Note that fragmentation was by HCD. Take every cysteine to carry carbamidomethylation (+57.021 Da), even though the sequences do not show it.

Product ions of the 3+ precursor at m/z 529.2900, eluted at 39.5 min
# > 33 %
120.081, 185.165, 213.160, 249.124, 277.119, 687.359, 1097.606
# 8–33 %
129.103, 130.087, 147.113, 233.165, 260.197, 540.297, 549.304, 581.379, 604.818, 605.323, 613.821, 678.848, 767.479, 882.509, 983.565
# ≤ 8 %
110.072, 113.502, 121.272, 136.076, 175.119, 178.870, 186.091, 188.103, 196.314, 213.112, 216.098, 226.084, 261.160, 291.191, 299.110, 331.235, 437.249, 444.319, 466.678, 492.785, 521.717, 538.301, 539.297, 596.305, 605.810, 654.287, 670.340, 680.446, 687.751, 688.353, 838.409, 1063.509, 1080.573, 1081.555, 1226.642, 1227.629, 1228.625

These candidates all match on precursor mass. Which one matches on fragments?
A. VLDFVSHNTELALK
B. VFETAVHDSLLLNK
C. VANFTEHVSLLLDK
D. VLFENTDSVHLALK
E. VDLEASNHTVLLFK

The answer is D, VLFENTDSVHLALK.

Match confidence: confident
Matched peaks: y1+ (147.113), y2+ (260.197), y3+ (331.235), y4+ (444.319), y5+ (581.379), y5++ (291.191), y6+ (680.446), y7+ (767.479), y8+ (882.509), y10+ (1097.606), y10++ (549.304), y11+ (1226.642), y11++ (613.821), y12++ (687.359), b2+ (213.160), y1-H2O+ (129.103), y1-NH3+ (130.087), y10-NH3+ (1080.573), y10-H2O++ (540.297), y11-H2O++ (604.818), y12-NH3++ (678.848), a2+ (185.165), int NT-CO (188.103), int NT (216.098), int LF-CO (233.165), int FE-CO (249.124), int LF (261.160), int FE (277.119), int SVHL (437.249), immonium H (110.072), immonium F (120.081)